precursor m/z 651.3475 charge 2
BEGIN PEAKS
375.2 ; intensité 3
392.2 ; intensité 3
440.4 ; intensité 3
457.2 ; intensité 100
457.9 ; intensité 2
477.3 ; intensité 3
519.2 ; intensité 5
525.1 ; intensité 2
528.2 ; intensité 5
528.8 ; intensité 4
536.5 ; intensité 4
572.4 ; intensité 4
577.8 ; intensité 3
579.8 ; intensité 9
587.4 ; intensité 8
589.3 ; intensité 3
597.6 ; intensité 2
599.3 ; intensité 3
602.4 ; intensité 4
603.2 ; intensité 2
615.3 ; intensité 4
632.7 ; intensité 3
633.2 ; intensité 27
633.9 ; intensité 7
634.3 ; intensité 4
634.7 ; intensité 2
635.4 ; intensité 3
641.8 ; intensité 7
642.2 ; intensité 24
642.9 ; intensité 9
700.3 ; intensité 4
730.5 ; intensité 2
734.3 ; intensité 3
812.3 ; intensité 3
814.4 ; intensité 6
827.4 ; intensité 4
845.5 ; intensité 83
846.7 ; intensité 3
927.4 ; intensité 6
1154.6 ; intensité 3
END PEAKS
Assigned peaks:
| m/z | ion |
|---|---|
| 457.2 | y4 |
| 572.4 | y5 +D |
| 700.3 | y6 +K |
| 814.4 | y7 +N |
| 1154.6 | y10 +VQL |
| 375.2 | b3 +FVQ |
| 602.4 | b5 +LN |
| 730.5 | b6 +K |
| 845.5 | b7 +D |
| 827.4 | b7-H2O |
| 642.2 | prec-H2O^2+ |
| 846.7 | b7 13C |
Best hit: FVQLNKDPANR
Certainty: 0.99
Next best: none
PTMs: none; Molecular formula: C57H92N18O17; Calculated monoisotopic mass: 1300.6888 Da; Precursor mass error: -6.4 ppm; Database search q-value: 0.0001; Species: Prymnesium parvum; Order taken from the database: V2-Q3, P8-R11

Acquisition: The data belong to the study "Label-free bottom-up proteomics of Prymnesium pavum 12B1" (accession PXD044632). Material from Prymnesium parvum was analysed. Experimental condition: strain: 12B1; material: lyophilized cell pellet; extract: tryptic peptides (urea/SDS lysate). Proteins were proteolysed with trypsin. Spectra were acquired by CID fragmentation; the instrument was Orbitrap Fusion. Fragment masses are of low resolution, good to about 0.5 m/z.